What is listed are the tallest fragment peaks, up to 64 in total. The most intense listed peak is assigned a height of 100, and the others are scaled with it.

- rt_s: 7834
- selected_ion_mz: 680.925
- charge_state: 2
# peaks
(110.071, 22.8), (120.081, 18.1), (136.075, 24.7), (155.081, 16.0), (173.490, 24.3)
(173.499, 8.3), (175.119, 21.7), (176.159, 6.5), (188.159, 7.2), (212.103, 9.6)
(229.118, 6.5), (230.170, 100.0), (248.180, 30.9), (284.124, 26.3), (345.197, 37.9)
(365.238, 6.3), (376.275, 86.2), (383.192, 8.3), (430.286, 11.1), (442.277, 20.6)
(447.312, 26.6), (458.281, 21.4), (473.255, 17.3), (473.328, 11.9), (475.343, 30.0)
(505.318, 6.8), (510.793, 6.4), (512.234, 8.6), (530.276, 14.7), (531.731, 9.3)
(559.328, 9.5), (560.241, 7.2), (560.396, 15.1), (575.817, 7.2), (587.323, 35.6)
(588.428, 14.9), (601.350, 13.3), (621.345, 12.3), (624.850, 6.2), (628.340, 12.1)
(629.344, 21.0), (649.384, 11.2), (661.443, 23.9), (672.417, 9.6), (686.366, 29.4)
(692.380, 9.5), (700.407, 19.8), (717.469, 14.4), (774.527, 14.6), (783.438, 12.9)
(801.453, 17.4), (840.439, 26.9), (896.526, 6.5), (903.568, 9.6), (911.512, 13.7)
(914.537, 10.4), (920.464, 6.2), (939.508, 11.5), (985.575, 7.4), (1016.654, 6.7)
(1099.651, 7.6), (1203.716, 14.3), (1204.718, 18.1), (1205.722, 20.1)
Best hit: (tmt)-DLELTLAK(tmt)
P(correct): 99%
PTMs: a TMT 6/10/11-plex tag on the N-terminus and a TMT 6/10/11-plex tag on K8 | Theoretical neutral mass: 1359.8379 Da | Bonds covered: 7 of 7 | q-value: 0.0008 | Stretches of unproven order: none
Assigned peaks: y(1) = 376.275; y(2) = 447.312; y(3) = 560.396; y(4) = 661.443; y(5) = 774.527; y(6) = 903.568; y(7) = 1016.654; b(1) = 345.197; b(2) = 458.281; b(3) = 587.323; b(4) = 700.407; b(5) = 801.453; b(6) = 914.537; b(7) = 985.575; b(5)-H2O = 783.438; b(6)-H2O = 896.526; a(2) = 430.286; a(3) = 559.328; p-NH3++ = 672.417; whole tag = 230.170

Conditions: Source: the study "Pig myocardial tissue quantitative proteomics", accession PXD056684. This one is from Sus scrofa domesticus. Conditions of this sample: strain: Large White; material: myocardial tissue. The protein sample was treated with trypsin for digestion. MS/MS on Orbitrap Fusion, fragmentation by HCD.